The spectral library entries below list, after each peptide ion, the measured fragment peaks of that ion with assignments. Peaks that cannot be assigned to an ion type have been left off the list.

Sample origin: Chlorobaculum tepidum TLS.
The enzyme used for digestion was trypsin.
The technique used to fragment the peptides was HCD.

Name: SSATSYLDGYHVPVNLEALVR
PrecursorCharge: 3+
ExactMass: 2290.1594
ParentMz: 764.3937
ions:
  - {mz: 1010.599, intensity: 100, annotation: "y9"}
  - {mz: 1109.665, intensity: 16, annotation: "y10"}
  - {mz: 228.098, intensity: 15, annotation: "b3-H2O"}
  - {mz: 1246.727, intensity: 9, annotation: "y11"}
  - {mz: 458.308, intensity: 9, annotation: "y4"}
  - {mz: 473.177, intensity: 6, annotation: "internal-DGYH"}
  - {mz: 973.512, intensity: 6, annotation: "y17++ M+1"}
  - {mz: 294.182, intensity: 5, annotation: "y5++"}
  - {mz: 246.108, intensity: 4, annotation: "b3"}
  - {mz: 329.146, intensity: 4, annotation: "b4-H2O"}
  - {mz: 993.575, intensity: 4, annotation: "y9-NH3"}
  - {mz: 814.479, intensity: 4, annotation: "y7"}
  - {mz: 1466.811, intensity: 4, annotation: "y13"}
  - {mz: 311.172, intensity: 3, annotation: "internal-PVN"}
  - {mz: 973.017, intensity: 3, annotation: "y17++"}
  - {mz: 913.545, intensity: 3, annotation: "y8"}
  - {mz: 587.351, intensity: 3, annotation: "y5"}
Certainty: 0.99

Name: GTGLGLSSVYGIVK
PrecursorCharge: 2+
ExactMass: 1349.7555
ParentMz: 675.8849
ions:
  - {mz: 1022.587, intensity: 100, annotation: "y10"}
  - {mz: 852.481, intensity: 95, annotation: "y8"}
  - {mz: 198.087, intensity: 81, annotation: "b3-H2O"}
  - {mz: 965.566, intensity: 37, annotation: "y9"}
  - {mz: 301.187, intensity: 32, annotation: "a4"}
  - {mz: 765.451, intensity: 31, annotation: "y7"}
  - {mz: 579.350, intensity: 31, annotation: "y5"}
  - {mz: 246.181, intensity: 29, annotation: "y2"}
  - {mz: 416.287, intensity: 26, annotation: "y4"}
  - {mz: 228.134, intensity: 22, annotation: "internal-GLG"}
  - {mz: 368.193, intensity: 19, annotation: "b5-H2O"}
  - {mz: 678.418, intensity: 17, annotation: "y6"}
  - {mz: 216.098, intensity: 15, annotation: "b3"}
  - {mz: 481.278, intensity: 15, annotation: "b6-H2O"}
  - {mz: 329.181, intensity: 9, annotation: "b4"}
  - {mz: 258.145, intensity: 8, annotation: "internal-GLS"}
Certainty: 0.99

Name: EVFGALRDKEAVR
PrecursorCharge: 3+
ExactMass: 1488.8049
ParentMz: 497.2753
ions:
  - {mz: 631.354, intensity: 100, annotation: "y11++"}
  - {mz: 557.820, intensity: 91, annotation: "y10++"}
  - {mz: 201.123, intensity: 52, annotation: "a2"}
  - {mz: 529.310, intensity: 14, annotation: "y9++"}
  - {mz: 602.361, intensity: 12, annotation: "y5"}
  - {mz: 345.224, intensity: 10, annotation: "y3"}
  - {mz: 270.192, intensity: 10, annotation: "internal-LR"}
  - {mz: 549.309, intensity: 9, annotation: "y10-NH3++"}
  - {mz: 493.791, intensity: 9, annotation: "y8++"}
  - {mz: 229.118, intensity: 8, annotation: "b2"}
  - {mz: 622.841, intensity: 7, annotation: "y11-NH3++"}
  - {mz: 421.239, intensity: 7, annotation: "y11+++"}
  - {mz: 717.391, intensity: 6, annotation: "y6"}
  - {mz: 474.267, intensity: 6, annotation: "y4"}
  - {mz: 205.097, intensity: 5, annotation: "internal-FG"}
  - {mz: 437.249, intensity: 5, annotation: "y7++"}
  - {mz: 211.108, intensity: 5, annotation: "b2-H2O"}
  - {mz: 491.270, intensity: 4, annotation: "p-H2O+++"}
Certainty: 0.99

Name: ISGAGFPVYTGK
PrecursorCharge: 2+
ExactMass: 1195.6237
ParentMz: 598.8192
ions:
  - {mz: 664.366, intensity: 100, annotation: "y6"}
  - {mz: 468.246, intensity: 50, annotation: "y4"}
  - {mz: 1083.543, intensity: 41, annotation: "y11"}
  - {mz: 996.509, intensity: 34, annotation: "y10"}
  - {mz: 201.123, intensity: 31, annotation: "b2"}
  - {mz: 869.463, intensity: 30, annotation: "y8 M+1"}
  - {mz: 868.456, intensity: 28, annotation: "y8"}
  - {mz: 240.134, intensity: 23, annotation: "b3-H2O"}
  - {mz: 305.181, intensity: 22, annotation: "y3"}
  - {mz: 204.134, intensity: 18, annotation: "y2"}
  - {mz: 360.193, intensity: 17, annotation: "internal-PVY"}
  - {mz: 186.124, intensity: 12, annotation: "y2-H2O"}
Certainty: 0.99

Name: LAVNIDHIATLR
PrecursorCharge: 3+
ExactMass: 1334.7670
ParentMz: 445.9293
ions:
  - {mz: 825.458, intensity: 100, annotation: "y7"}
  - {mz: 460.288, intensity: 91, annotation: "y4"}
  - {mz: 710.431, intensity: 86, annotation: "y6"}
  - {mz: 573.372, intensity: 68, annotation: "y5"}
  - {mz: 185.128, intensity: 42, annotation: "b2"}
  - {mz: 214.118, intensity: 40, annotation: "internal-VN"}
  - {mz: 526.797, intensity: 38, annotation: "y9++"}
  - {mz: 200.139, intensity: 38, annotation: "internal-NI-CO"}
  - {mz: 938.542, intensity: 28, annotation: "y8"}
  - {mz: 355.719, intensity: 27, annotation: "y6++"}
  - {mz: 1052.586, intensity: 26, annotation: "y9"}
  - {mz: 285.156, intensity: 24, annotation: "internal-AVN"}
  - {mz: 576.331, intensity: 23, annotation: "y10++"}
  - {mz: 413.233, intensity: 23, annotation: "y7++"}
  - {mz: 253.093, intensity: 20, annotation: "internal-DH"}
  - {mz: 366.177, intensity: 19, annotation: "internal-IDH"}
  - {mz: 469.775, intensity: 16, annotation: "y8++"}
  - {mz: 611.849, intensity: 15, annotation: "y11++"}
  - {mz: 389.250, intensity: 13, annotation: "y3"}
  - {mz: 518.286, intensity: 10, annotation: "y9-NH3++"}
  - {mz: 480.221, intensity: 10, annotation: "internal-NIDH"}
  - {mz: 228.135, intensity: 9, annotation: "internal-NI"}
  - {mz: 808.437, intensity: 8, annotation: "y7-NH3"}
  - {mz: 343.161, intensity: 8, annotation: "internal-NID"}
  - {mz: 404.228, intensity: 7, annotation: "y7-H2O++"}
  - {mz: 225.098, intensity: 7, annotation: "internal-DH-CO"}
  - {mz: 288.202, intensity: 7, annotation: "y2"}
  - {mz: 251.151, intensity: 7, annotation: "internal-HI"}
  - {mz: 517.791, intensity: 6, annotation: "y9-H2O++"}
  - {mz: 460.770, intensity: 5, annotation: "y8-H2O++"}
  - {mz: 443.262, intensity: 5, annotation: "y4-NH3"}
  - {mz: 271.175, intensity: 5, annotation: "y2-NH3"}
  - {mz: 372.225, intensity: 5, annotation: "y3-NH3"}
  - {mz: 223.156, intensity: 4, annotation: "internal-HI-CO"}
Certainty: 0.99